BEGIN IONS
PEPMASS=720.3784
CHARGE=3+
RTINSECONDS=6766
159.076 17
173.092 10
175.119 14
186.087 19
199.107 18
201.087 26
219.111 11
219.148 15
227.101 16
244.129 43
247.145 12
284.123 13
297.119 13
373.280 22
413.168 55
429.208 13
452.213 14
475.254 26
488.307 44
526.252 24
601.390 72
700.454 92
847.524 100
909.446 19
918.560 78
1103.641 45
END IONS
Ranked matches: {"AATPEGEISAEGQAFVLDLLK": "90%"}
Explained intensity: 93%
Bonds covered: 8 of 20
Observed mass: 2158.113 Da
Order taken from the database: A1-T3, P4-E11, G12-Q13, L19-K21
Ion assignments:
159.076  internal SA
173.092  internal AT
186.087  internal GQ
199.107  internal TP
201.087  internal AE
219.111  internal AF
219.148  internal FV-CO
227.101  internal PE
244.129  b3
247.145  internal FV
284.123  internal PEG
373.280  y3
413.168  internal PEGE
452.213  b5-H2O
475.254  internal FVLD
488.307  y4
526.252  internal PEGEI
601.390  y5
700.454  y6
847.524  y7
918.560  y8
1103.641  y10

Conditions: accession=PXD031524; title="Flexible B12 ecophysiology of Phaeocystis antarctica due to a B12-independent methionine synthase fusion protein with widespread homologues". The sample comes from Phaeocystis antarctica. Proteolysis was carried out with trypsin. The data come from Q Exactive.